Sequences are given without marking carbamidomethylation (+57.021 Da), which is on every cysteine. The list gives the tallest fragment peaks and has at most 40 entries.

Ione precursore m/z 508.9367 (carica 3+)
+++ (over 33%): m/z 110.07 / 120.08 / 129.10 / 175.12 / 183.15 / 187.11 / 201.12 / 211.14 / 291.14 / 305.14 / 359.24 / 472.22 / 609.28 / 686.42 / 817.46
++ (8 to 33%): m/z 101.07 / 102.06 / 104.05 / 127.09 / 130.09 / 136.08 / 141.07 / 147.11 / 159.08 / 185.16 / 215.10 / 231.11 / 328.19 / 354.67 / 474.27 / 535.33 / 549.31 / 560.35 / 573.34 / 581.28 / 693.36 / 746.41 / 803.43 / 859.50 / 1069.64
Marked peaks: 175.12 is y_1 +R | 359.24 is y_3 +LA | 474.27 is y_4 +D | 573.34 is y_5 +V | 686.42 is y_6 +L | 817.46 is y_7 +M | 472.22 is b_4 | 609.28 is b_5 +H | 305.14 is b_5 2+ | 354.67 is b_6 2+ +V | 581.28 is a_5 | 187.11 is internal-VD-CO | 215.10 is internal-VD | 328.19 is internal-LVD | 102.06 is imm E | 104.05 is imm M | 110.07 is imm H
Top hit: DRAEHVMLVDLAR (99%)
Modified residues: none | Formula: C64H109N21O20S | Calculated mass: 1523.7878 Da | Precursor mass error: +0.3 ppm | Intensity explained: 52% | Backbone bonds with an ion: 8 of 12 | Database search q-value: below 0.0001 | Organism: Neurospora crassa | Order taken from the database: D1-E4, L11-A12

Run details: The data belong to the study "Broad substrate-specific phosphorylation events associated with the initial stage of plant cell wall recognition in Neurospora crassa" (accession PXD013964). Organism(s): Neurospora crassa. Sample details: strain: FGSC 2489; genotype: wild type; medium: Vogel's salts, pre-grown on 2% sucrose; treatment: D-galacturonic acid + L-rhamnose; dose: 1 mM each; time: 2 minute. Cleaved with trypsin. Measured on Q Exactive.